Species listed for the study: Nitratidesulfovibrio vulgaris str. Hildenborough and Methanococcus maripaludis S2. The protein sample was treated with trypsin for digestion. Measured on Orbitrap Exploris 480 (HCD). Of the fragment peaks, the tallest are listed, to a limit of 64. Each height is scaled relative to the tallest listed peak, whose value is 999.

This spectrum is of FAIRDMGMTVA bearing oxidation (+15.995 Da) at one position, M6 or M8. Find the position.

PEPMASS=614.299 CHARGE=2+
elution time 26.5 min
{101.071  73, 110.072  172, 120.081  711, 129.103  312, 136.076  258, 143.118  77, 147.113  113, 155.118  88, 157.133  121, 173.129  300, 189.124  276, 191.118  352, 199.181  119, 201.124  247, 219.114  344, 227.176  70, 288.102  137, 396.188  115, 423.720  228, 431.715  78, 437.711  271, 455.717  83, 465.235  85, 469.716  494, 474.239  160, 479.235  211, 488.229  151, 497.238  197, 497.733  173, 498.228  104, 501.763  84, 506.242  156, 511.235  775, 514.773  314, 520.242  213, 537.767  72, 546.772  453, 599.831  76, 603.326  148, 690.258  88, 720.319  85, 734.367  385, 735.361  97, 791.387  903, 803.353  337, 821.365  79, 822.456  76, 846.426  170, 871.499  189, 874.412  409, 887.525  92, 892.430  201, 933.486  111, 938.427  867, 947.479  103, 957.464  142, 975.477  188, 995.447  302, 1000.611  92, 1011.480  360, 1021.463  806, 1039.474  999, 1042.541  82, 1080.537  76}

ion(s): b6 at 734.367 and b7 at 791.387 | fits: M8 | does not fit: M6. Modification site M8, peptide FAIRDMGM(+15.99)TVA.

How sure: secure, 99%
Interpreted peaks: 189.124 -> y2; 219.114 -> b2; 603.326 -> b5; 734.367 -> b6; 791.387 -> b7; 938.427 -> b8; 469.716 -> b8++; 1039.474 -> b9; 520.242 -> b9++; 975.477 -> b9-CH4SO; 1021.463 -> b9-H2O; 511.235 -> b9-H2O++; 191.118 -> a2; 1011.480 -> a9; 173.129 -> TV-CO internal; 201.124 -> TV internal; 120.081 -> imm. F